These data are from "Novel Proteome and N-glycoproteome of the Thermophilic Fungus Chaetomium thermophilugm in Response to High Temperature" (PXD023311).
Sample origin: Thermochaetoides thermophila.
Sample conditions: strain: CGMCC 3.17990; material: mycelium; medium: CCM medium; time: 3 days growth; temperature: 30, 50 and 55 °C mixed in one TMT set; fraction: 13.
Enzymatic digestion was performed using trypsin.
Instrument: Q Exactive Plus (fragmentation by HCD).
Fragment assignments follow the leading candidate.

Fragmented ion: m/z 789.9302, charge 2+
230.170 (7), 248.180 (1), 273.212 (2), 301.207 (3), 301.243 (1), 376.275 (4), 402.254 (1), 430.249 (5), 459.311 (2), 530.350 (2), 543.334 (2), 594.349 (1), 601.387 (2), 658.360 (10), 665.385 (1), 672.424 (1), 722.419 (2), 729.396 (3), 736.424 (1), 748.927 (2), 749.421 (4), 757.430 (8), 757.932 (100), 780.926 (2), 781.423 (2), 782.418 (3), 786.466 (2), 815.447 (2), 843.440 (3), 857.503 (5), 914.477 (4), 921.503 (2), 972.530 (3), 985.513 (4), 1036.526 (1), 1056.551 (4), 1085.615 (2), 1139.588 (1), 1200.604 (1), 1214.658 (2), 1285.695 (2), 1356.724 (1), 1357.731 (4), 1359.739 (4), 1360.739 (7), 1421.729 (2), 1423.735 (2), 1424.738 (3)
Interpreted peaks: 376.28 y1, 594.35 y3, 665.39 y4, 736.42 y5, 921.50 y7, 1036.53 y8, 301.21 b1, 430.25 b2, 543.33 b3, 658.36 b4, 729.40 b5, 843.44 b6, 914.48 b7, 985.51 b8, 1056.55 b9, 459.31 y2-64, 530.35 y3-64, 601.39 y4-64, 672.42 y5-64, 786.47 y6-64, 857.50 y7-64, 972.53 y8-64, 1085.62 y9-64, 1214.66 y10-64, 1139.59 b10-64, 273.21 a1, 402.25 a2, 815.45 a6, 757.93 precursor-64^2, 780.93 precursor-18^2, 781.42 precursor-17^2, 230.17 intact tag
Best candidate: [TMT6plex]-AELDANAAAM[Oxidation]K[TMT6plex] (prob. 99%)
Calculated mass: 1577.8489 Da | Bonds covered: 10 of 10 | Taxon: Chaetomium thermophilum | Residues whose order the peaks leave open: none